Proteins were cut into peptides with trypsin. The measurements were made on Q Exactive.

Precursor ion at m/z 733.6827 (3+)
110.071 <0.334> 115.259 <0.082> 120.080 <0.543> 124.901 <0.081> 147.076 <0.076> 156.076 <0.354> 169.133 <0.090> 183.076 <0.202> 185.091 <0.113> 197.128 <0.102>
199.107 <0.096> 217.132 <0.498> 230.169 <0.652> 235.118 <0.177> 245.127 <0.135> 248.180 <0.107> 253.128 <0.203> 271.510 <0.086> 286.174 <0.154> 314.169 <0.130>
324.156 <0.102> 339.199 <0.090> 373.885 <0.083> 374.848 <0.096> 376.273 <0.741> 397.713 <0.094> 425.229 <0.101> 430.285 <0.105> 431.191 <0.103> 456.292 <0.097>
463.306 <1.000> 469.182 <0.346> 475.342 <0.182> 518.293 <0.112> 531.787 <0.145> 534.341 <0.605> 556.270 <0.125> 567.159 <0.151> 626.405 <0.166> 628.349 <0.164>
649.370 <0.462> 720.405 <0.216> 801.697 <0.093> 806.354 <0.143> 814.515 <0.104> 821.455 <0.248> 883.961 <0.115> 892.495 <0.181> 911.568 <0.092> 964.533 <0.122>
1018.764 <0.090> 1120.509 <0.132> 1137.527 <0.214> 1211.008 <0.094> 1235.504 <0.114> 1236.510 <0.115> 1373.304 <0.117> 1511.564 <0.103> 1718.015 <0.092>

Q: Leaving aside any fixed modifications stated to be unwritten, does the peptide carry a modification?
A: Yes, report acetylation on the N-terminus, phosphorylation on S8 and a TMT 6/10/11-plex tag on K17.

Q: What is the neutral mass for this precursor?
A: Taking the proton mass 1.00728 off the m/z and then multiplying by 3 gives 2198.026 Da.

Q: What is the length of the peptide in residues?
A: Number of residues: 17.

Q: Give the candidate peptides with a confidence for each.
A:
1. [+42.0106]-SAIQNLHS[+79.9663]FDPFADASK[+229.1629] [confident, 99%]

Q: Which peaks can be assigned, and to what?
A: 110.071 (Imm-H) | 120.080 (Imm-F) | 183.076 (b2-H2O) | 217.132 (PF-CO internal) | 230.169 (tag ion) | 245.127 (PF internal) | 286.174 (a3) | 314.169 (b3) | 376.273 (y1) | 431.191 (DPFA internal) | 463.306 (y2) | 534.341 (y3) | 556.270 (b5) | 567.159 (HS[+79.9663]FD internal) | 649.370 (y4) | 720.405 (y5) | 964.533 (y7) | 1137.527 (b10-H3PO4) | 1235.504 (b10) | 1236.510 (b10 M+1)

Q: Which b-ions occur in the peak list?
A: b3, b5 and b10.

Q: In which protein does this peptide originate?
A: Eukaryotic translation initiation factor 1 (EIF1, P41567), residues 2 to 18.

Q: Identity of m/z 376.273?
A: The peak at m/z 376.273 is y1: the last residue (K), charge 1+.